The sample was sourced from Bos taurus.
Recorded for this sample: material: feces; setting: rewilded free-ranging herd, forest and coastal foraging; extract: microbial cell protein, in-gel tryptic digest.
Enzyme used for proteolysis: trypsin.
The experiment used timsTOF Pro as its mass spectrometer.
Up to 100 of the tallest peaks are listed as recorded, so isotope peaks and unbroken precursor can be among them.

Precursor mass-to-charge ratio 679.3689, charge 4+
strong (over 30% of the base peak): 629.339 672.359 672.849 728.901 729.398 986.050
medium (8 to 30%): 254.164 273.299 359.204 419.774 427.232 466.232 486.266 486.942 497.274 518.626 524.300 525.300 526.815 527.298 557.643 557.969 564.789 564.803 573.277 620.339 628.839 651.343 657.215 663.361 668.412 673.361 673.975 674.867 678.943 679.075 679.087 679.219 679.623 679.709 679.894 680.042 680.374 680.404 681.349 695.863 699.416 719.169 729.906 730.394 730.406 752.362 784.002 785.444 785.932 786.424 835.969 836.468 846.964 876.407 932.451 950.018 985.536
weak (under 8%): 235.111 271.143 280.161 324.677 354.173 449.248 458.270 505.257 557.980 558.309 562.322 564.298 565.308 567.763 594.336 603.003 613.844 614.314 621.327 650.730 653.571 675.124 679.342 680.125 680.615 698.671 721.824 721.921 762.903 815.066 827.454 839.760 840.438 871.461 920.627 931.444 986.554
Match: VGLSGM[Oxidation]AIADITLLSGFHALRADLEK
Certainty: probable
Monoisotopic mass: 2713.4473 Da; Precursor mass error: -0.3 ppm; Backbone bonds with an ion: 9 of 25; Precursor neutral mass: 2713.446 Da; Order taken from the database: V1-I8, G16-H18, A19-K26
Assigned peaks: y(8)++ (458.270); y(13)+++ (486.266); b(6)-CH4SO+ (497.274); y(15)+++ (557.643); y(15)+++ M+1 (557.980); y(11)-NH3++ (620.339); y(11)++ (628.839); y(12)-H2O++ (663.361); y(12)++ (672.359); p-H2O++++ (674.867); p-NH3++++ (675.124); y(13)++ (728.901); y(13)++ M+1 (729.398); y(13)++ M+2 (729.906); y(13)++ M+3 (730.406); y(14)++ (785.444); y(7)-NH3+ (827.454); y(15)++ (835.969); y(15)++ M+1 (836.468); b(10)+ (931.444); y(17)++ (950.018); y(18)++ (985.536)